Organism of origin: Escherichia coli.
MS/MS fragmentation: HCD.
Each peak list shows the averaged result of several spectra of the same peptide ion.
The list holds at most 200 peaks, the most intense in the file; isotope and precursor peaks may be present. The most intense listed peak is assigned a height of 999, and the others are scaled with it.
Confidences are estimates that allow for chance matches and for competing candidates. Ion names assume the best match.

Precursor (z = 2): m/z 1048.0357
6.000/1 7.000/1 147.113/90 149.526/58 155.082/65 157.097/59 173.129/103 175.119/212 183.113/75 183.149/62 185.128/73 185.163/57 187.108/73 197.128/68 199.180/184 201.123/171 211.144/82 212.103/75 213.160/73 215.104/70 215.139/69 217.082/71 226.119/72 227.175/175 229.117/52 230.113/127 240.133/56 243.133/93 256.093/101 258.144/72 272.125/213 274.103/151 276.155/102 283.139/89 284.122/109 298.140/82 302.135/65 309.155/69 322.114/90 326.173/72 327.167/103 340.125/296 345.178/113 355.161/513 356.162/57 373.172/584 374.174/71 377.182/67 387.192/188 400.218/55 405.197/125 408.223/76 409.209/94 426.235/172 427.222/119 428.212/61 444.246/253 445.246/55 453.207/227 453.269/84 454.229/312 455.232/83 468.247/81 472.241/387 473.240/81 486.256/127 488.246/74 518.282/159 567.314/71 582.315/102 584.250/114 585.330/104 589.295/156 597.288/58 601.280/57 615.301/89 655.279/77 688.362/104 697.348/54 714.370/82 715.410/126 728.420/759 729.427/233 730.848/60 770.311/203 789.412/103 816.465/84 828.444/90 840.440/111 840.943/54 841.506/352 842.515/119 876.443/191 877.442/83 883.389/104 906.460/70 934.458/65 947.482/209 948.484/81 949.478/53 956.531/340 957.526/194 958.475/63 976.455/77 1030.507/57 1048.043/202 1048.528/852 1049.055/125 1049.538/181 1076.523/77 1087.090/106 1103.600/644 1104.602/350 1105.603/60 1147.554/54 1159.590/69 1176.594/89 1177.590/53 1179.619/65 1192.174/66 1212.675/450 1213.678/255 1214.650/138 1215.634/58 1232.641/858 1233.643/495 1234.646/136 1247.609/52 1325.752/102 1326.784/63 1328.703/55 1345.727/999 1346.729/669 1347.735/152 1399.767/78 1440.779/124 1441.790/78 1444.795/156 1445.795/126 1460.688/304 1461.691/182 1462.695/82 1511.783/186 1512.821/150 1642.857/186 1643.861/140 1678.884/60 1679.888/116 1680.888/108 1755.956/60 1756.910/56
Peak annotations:
mz,ion
175.119,y1
816.465,y7
1212.675,y10
1325.752,y11
1440.779,y12
1511.783,y13
1642.857,y14
1755.956,y15
340.125,b3
453.207,b4
584.250,b5
655.279,b6
770.311,b7
883.389,b8
322.114,b3-H2O
1048.043,precursor++
326.173,internal DLP
1213.678,y10 13C
1441.790,y12 13C
1643.861,y14 13C
Peptide candidates:
1. DSHLMADLPWIAESIQLR [99%]
Modifications: none
Formula: C93H147N25O28S
Intensity explained: 14%
Bond coverage: 8 of 17
Species: Escherichia coli
Residues whose order the peaks leave open: D1-H3, P9-I11, A12-L17